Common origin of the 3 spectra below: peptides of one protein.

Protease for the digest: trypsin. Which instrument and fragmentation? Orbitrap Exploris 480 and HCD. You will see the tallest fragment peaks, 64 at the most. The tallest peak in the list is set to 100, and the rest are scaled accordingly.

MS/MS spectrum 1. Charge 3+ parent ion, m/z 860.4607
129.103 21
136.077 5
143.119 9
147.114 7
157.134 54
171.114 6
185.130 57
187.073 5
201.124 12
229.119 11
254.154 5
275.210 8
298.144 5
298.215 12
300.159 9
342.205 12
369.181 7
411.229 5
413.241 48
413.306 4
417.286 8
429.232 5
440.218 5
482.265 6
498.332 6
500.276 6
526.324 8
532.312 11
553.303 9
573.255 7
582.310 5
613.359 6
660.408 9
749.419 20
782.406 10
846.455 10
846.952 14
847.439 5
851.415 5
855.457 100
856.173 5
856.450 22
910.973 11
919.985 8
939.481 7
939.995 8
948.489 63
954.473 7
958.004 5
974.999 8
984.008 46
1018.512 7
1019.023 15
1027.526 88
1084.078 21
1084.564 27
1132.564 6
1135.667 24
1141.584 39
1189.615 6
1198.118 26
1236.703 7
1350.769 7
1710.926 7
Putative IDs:
* AILDLSAGEPDFNTPQHIKDAAKK (0.99)
Labelled peaks: 147.114 is y1, 275.210 is y2, 417.286 is y4, 532.312 is y5, 660.408 is y6, 1135.667 is y10, 1236.703 is y11, 1350.769 is y12, 749.419 is y13++, 855.457 is y15++, 919.985 is y16++, 948.489 is y17++, 984.008 is y18++, 1027.526 is y19++, 1084.078 is y20++, 1141.584 is y21++, 1198.118 is y22++, 185.130 is b2, 298.215 is b3, 413.241 is b4, 526.324 is b5, 613.359 is b6, 129.103 is y1-H2O, 846.455 is y15-H2O++, 846.952 is y15-NH3++, 910.973 is y16-H2O++, 939.481 is y17-H2O++, 974.999 is y18-H2O++, 1018.512 is y19-H2O++, 1019.023 is y19-NH3++, 1132.564 is y21-H2O++, 1189.615 is y22-NH3++, 157.134 is a2, 498.332 is a5, 187.073 is internal GE, 201.124 is internal LS, 229.119 is internal LD, 342.205 is internal ILD

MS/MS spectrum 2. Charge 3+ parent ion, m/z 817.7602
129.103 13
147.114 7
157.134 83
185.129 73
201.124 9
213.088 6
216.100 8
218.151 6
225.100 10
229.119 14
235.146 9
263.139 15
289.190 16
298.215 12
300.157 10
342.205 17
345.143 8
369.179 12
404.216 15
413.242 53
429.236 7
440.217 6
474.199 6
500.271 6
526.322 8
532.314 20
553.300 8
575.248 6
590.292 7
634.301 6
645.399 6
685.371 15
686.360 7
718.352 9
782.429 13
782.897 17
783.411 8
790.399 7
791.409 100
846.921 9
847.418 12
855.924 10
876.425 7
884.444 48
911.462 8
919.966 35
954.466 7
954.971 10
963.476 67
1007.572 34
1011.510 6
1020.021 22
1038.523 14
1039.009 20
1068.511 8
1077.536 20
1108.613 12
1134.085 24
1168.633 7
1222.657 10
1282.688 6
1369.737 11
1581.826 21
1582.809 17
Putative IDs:
* AILDLSAGEPDFNTPQHIKDAAK (0.99)
Labelled peaks: 147.114 is y1, 218.151 is y2, 289.190 is y3, 404.216 is y4, 532.314 is y5, 645.399 is y6, 1007.572 is y9, 1108.613 is y10, 1222.657 is y11, 1369.737 is y12, 685.371 is y12++, 1581.826 is y14, 791.409 is y14++, 855.924 is y15++, 884.444 is y16++, 919.966 is y17++, 963.476 is y18++, 1020.021 is y19++, 1077.536 is y20++, 1134.085 is y21++, 185.129 is b2, 298.215 is b3, 413.242 is b4, 526.322 is b5, 129.103 is y1-H2O, 201.124 is y2-NH3, 782.897 is y14-NH3++, 846.921 is y15-H2O++, 847.418 is y15-NH3++, 954.466 is y18-H2O++, 954.971 is y18-NH3++, 1011.510 is y19-NH3++, 157.134 is a2, 213.088 is internal PD, 216.100 is internal NT, 229.119 is internal LD, 342.205 is internal ILD, 345.143 is internal SAGE, 429.236 is internal LDLS, 474.199 is internal PDFN, 575.248 is internal PDFNT

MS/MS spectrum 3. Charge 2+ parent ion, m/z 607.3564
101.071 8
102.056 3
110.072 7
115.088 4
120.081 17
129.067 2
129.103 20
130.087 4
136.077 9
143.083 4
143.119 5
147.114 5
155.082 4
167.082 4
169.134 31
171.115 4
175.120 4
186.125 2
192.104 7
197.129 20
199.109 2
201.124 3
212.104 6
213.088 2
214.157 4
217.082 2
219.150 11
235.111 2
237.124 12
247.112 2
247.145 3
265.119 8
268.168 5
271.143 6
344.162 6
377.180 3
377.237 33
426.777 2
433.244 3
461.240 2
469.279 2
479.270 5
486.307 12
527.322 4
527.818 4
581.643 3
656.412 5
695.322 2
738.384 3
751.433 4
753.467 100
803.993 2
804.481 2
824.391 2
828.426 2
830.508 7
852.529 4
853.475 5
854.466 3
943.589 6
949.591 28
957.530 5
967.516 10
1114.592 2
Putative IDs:
* YTPVPGIPTLR (0.99)
Labelled peaks: 175.120 is y1, 486.307 is y4, 656.412 is y6, 753.467 is y7, 377.237 is y7++, 852.529 is y8, 426.777 is y8++, 949.591 is y9, 265.119 is b2, 461.240 is b4, 469.279 is y4-NH3, 247.112 is b2-H2O, 344.162 is b3-H2O, 237.124 is a2, 433.244 is a4, 143.119 is internal GI-CO, 155.082 is internal PG, 169.134 is internal PV-CO, 171.115 is internal GI, 197.129 is internal PV, 199.109 is internal TP, 268.168 is internal PGI, 136.077 is imm(Y)

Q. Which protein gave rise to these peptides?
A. Aminotransferase (C3Y92_19775, A0A4P6HQE7, Solidesulfovibrio carbinolicus).

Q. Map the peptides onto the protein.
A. AILDLSAGEPDFNTPQHIKDAAK (31-53), AILDLSAGEPDFNTPQHIKDAAKK (31-54), YTPVPGIPTLR (63-73).

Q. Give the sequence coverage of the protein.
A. The covered part amounts to 35 of 392 residues (9%).